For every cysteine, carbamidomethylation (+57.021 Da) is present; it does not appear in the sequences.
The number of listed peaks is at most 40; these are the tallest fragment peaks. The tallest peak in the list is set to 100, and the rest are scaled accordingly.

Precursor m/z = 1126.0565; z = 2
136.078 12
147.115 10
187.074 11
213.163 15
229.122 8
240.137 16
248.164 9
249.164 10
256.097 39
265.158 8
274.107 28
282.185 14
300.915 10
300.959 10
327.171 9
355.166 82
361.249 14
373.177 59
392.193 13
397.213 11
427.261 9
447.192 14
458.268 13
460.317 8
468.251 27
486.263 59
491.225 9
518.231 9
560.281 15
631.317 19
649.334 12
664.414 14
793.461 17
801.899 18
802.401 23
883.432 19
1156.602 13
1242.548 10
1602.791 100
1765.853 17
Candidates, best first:
  DASVLYPSFDTFDEGFVLTK | almost certain, 99%
Modified residues: none | Elemental formula: C105H151N21O34 | Monoisotopic mass: 2250.0732 Da | Precursor error: +11.2 ppm | Bond coverage: 12 of 19 | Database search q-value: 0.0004 | Precursor neutral mass: 2250.098 Da | Residues the ladder does not order: D1-A2, P7-D10, T11-D13, G15-F16
Marked peaks:
136.078 12 imm Y
147.115 10 y1
187.074 11 b2
213.163 15 int(VL)
229.122 8 ?
240.137 16 ?
248.164 9 y2
249.164 10 ?
256.097 39 b3-H2O
265.158 8 ?
274.107 28 b3
282.185 14 ?
300.915 10 ?
300.959 10 ?
327.171 9 ?
355.166 82 b4-H2O
361.249 14 y3
373.177 59 b4
392.193 13 ?
397.213 11 ?
427.261 9 ?
447.192 14 int(PSFD)
458.268 13 a5
460.317 8 y4
468.251 27 b5-H2O
486.263 59 b5
491.225 9 ?
518.231 9 ?
560.281 15 ?
631.317 19 b6-H2O
649.334 12 b6
664.414 14 y6
793.461 17 y7
801.899 18 y14 2+
802.401 23 y14 2+ 13C
883.432 19 y15 2+
1156.602 13 y10
1242.548 10 ?
1602.791 100 y14
1765.853 17 y15

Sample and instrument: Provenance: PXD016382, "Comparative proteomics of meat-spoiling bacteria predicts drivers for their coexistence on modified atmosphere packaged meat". Experimental condition: material: bacterial cells; medium: meat simulation medium; time: exponential growth phase. Cleaved with trypsin. Mass spectrometer Q Exactive HF-X, fragmentation HCD.